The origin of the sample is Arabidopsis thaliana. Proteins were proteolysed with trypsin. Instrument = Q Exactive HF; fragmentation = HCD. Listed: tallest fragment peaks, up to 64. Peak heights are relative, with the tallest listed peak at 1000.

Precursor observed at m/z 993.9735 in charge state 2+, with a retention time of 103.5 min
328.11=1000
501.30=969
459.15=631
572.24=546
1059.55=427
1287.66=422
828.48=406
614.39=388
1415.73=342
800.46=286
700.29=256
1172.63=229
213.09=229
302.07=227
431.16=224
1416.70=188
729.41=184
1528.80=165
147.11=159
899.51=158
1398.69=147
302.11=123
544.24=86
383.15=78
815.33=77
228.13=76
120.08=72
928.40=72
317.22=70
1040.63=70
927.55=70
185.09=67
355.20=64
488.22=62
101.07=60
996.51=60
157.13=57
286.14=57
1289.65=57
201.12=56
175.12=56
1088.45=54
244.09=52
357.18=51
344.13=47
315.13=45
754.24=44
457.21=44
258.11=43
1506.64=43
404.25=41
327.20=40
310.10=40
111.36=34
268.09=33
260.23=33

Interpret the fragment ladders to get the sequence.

With m/z 993.9735 and charge 2+, the precursor has a neutral mass of 1985.932 Da.

y ladder (C-terminus first), start = water + proton (19.018):
y1 147.11: +128.09 = K
y3 317.22: +170.11 = a gap that could be A + V, or G + L/I
y4 404.25: +87.03 = S
y5 501.30: +97.05 = P
y6 614.39: +113.09 = L/I
y7 729.41: +115.02 = D
y8 800.46: +71.05 = A
y9 899.51: +99.05 = V
y10 1059.55: +160.04 = C(+57.02)
y11 1172.63: +113.08 = L/I
y12 1287.66: +115.03 = D
y13 1415.73: +128.07 = Q
y14 1528.80: +113.07 = L/I
What is left from the last y ion to MH+: 458.14 = a gap that this step does not resolve

Here is the b series, read from the N-terminus and starting from a proton (1.007):
b2 213.09: +212.08 = a gap that could be D + P
b3 328.11: +115.02 = D
b4 459.15: +131.04 = M
b5 572.24: +113.09 = L/I
b6 700.29: +128.05 = Q
b7 815.33: +115.04 = D
b8 928.40: +113.07 = L/I

These steps get as far as [212.08]DMLQDLC[Carbamidomethyl]VADLPS[170.11]K, leaving the gaps open. Mass does not tell L from I, so L stands for either.

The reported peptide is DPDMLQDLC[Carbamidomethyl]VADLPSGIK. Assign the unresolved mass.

DP accounts for the 212.08 gap (calc. 212.080).
GI accounts for the 170.11 gap (calc. 170.106).
Peptide mass: 1985.944 Da (calculated).

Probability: 99%
Assignments: y1 (147.11), y3 (317.22), y4 (404.25), y5 (501.30), y6 (614.39), y7 (729.41), y8 (800.46), y9 (899.51), y10 (1059.55), y11 (1172.63), y12 (1287.66), y13 (1415.73), y14 (1528.80), b2 (213.09), b3 (328.11), b4 (459.15), b5 (572.24), b6 (700.29), b7 (815.33), b8 (928.40), b9 (1088.45), y13-NH3 (1398.69), b3-H2O (310.10), a2 (185.09), a4 (431.16), a5 (544.24), internal QD (244.09), internal VAD (286.14), internal PDM (344.13), internal LPSG (355.20), internal LQD (357.18), internal PDML (457.21), internal DMLQ (488.22), Imm-Q (101.07)